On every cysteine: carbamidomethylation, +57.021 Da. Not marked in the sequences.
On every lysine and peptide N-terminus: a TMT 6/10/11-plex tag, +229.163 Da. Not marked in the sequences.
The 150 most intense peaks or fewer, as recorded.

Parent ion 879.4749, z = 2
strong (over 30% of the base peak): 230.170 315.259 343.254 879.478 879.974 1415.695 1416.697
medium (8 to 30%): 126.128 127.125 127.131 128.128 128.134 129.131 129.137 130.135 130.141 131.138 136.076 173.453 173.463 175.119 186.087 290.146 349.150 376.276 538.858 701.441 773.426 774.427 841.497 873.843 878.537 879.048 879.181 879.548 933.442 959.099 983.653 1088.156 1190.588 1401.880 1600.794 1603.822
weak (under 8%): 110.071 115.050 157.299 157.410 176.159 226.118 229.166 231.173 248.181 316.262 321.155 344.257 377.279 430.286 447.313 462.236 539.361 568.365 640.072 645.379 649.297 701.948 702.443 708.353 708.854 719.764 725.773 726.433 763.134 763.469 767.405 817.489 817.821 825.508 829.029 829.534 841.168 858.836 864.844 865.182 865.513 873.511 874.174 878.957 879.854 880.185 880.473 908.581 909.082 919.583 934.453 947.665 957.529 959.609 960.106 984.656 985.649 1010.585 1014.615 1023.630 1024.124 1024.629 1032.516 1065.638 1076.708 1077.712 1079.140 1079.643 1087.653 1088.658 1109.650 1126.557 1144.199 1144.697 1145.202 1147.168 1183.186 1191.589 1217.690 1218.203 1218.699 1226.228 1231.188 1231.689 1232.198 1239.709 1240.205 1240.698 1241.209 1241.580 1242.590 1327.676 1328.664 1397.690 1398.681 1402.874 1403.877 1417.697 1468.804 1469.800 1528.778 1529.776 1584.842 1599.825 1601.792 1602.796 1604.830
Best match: IPQGTVGQVMLDDR, probability 0.99
Elemental formula: C72[13C]4H129N20[15N]O24S
Monoisotopic mass: 1756.9345 Da
Precursor error: +0.4 ppm
Explained intensity: 56%
Bond coverage: 8 of 13
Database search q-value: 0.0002
Protein: Nucleoporin NUP188 (NUP188, Q5SRE5)
Protein positions: 513-526
Taxon: Homo sapiens
Observed mass: 1756.935 Da
Order taken from the database: P2-Q3, G4-T5, G7-Q8, M10-D12
Peak assignments: 126.128: tag reporter; 127.125: tag reporter; 127.131: tag reporter; 128.128: tag reporter; 128.134: tag reporter; 129.131: tag reporter; 129.137: tag reporter; 130.135: tag reporter; 130.141: tag reporter; 131.138: tag reporter; 175.119: y1; 230.170: intact tag; 231.173: intact tag iso1; 290.146: y2; 315.259: a1; 316.262: a1 iso1; 343.254: b1; 344.257: b1 iso1; 568.365: b3; 649.297: y5; 708.353: y13++; 708.854: y13++ iso1; 726.433: b5; 825.508: b6; 879.478: precursor++; 879.974: precursor++ iso1; 880.473: precursor++ iso2; 933.442: y8; 934.453: y8 iso1; 1010.585: b8; 1032.516: y9; 1109.650: b9; 1190.588: y11; 1191.589: y11 iso1; 1397.690: y13-H2O; 1415.695: y13; 1416.697: y13 iso1; 1417.697: y13 iso2; 1468.804: b12; 1469.800: b12 iso1

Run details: This one is from Homo sapiens. The sample: material: sperm from semen; clinical group: normal. Proteins were proteolysed with trypsin. Instrument used: Orbitrap Fusion. Fragmentation used: HCD.